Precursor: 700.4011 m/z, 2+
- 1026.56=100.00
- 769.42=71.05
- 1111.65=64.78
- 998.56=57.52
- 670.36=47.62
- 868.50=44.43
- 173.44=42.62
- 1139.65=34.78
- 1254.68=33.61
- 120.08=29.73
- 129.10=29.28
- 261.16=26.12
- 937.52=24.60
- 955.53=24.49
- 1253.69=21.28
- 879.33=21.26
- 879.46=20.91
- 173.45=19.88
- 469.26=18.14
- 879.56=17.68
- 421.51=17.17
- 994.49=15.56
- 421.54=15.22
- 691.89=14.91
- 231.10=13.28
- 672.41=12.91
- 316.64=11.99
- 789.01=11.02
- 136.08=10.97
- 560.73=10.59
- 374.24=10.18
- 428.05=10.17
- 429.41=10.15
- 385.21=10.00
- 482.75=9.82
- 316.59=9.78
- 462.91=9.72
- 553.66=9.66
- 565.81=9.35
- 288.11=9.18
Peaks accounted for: y2 at 261.16 | y3 at 374.24 | b6 at 670.36 | b7 at 769.42 | b7^2 at 385.21 | b8 at 868.50 | b9 at 955.53 | b10 at 1026.56 | b11 at 1139.65 | b12 at 1253.69 | y1-H2O at 129.10 | b9-H2O at 937.52 | b9-H2O^2 at 469.26 | a10 at 998.56 | a11 at 1111.65 | prec-NH3^2 at 691.89
Match: RVIEGDVVSALNK
Confidence: 99%
Could also be: n/a
Modifications: none
Molecular formula: C60H106N18O20
Theoretical neutral mass: 1398.7831 Da
Bond coverage: 7 of 12
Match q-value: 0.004
Source protein: LIM and senescent cell antigen-like-containing domain protein 1 (LIMS1, P48059)
Protein positions: 257-269
Observed mass: 1398.788 Da
Order taken from the database: R1-D6

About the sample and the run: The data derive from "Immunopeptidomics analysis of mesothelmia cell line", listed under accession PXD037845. The sample material stems from Homo sapiens. Undigested sample; no protease applied. The instrument used was Orbitrap Fusion.